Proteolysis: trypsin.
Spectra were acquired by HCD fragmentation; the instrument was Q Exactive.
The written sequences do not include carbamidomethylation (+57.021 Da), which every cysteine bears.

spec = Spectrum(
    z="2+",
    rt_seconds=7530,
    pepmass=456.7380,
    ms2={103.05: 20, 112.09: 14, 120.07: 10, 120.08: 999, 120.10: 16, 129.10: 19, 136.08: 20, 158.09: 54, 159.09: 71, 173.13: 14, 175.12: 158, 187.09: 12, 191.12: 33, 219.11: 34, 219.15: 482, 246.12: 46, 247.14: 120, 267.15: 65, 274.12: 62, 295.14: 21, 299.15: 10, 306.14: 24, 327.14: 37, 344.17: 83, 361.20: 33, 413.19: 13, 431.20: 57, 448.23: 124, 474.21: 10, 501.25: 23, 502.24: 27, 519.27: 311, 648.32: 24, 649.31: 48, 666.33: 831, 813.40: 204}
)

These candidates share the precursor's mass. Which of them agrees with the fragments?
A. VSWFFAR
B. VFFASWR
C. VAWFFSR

Answer: B
b and y ions with a match: 2 for A, 7 for B and 2 for C.

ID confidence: 0.99
Peak annotations: immonium F 120.08; y5 666.33; a2 219.15; y4 519.27; y6 813.40; y1 175.12; y3 448.23; b2 247.14; y2-NH3 344.17; immonium W 159.09; internal FF-CO 267.15; internal SW 274.12; y3-NH3 431.20; y1-NH3 158.09; y5-NH3 649.31; internal SW-CO 246.12; internal FA 219.11; internal FA-CO 191.12; y2 361.20; y4-NH3 502.24; y5-H2O 648.32; internal FAS 306.14; y4-H2O 501.25; internal FF 295.14; immonium R-NH3 112.09